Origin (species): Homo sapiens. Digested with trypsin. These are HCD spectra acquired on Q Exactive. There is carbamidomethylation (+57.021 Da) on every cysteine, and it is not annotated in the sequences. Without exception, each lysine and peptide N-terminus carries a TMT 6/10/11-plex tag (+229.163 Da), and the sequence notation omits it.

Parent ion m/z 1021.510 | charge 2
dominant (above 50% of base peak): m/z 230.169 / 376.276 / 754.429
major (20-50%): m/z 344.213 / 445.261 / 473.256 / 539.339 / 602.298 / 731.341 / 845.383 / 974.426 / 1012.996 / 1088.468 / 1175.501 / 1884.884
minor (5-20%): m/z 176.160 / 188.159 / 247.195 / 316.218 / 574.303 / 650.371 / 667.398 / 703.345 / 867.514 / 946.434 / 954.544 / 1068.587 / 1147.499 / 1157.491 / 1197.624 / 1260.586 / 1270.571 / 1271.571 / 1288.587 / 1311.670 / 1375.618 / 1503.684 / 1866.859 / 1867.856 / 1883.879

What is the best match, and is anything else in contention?
NEEENENSISQYK
Certainty: high, 99%

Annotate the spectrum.
tag ion = 230.169, a1 = 316.218, b1 = 344.213, y1 = 376.276, a2 = 445.261, b2 = 473.256, y2 = 539.339, a3 = 574.303, b3 = 602.298, y3-NH3 = 650.371, y3 = 667.398, a4 = 703.345, b4 = 731.341, y4 = 754.429, b5 = 845.383, y5 = 867.514, a6 = 946.434, y6 = 954.544, b6 = 974.426, precursor-NH3^2 = 1012.996, y7 = 1068.587, b7 = 1088.468, a8 = 1147.499, b8-H2O = 1157.491, b8 = 1175.501, y8 = 1197.624, a9 = 1260.586, b9-H2O = 1270.571, b9-H2O+i = 1271.571, b9 = 1288.587, y9 = 1311.670, b10 = 1375.618, b11 = 1503.684

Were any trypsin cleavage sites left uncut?
No site was missed.

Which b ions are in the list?
b1, b2, b3, b4, b5, b6, b7, b8, b9, b10 and b11.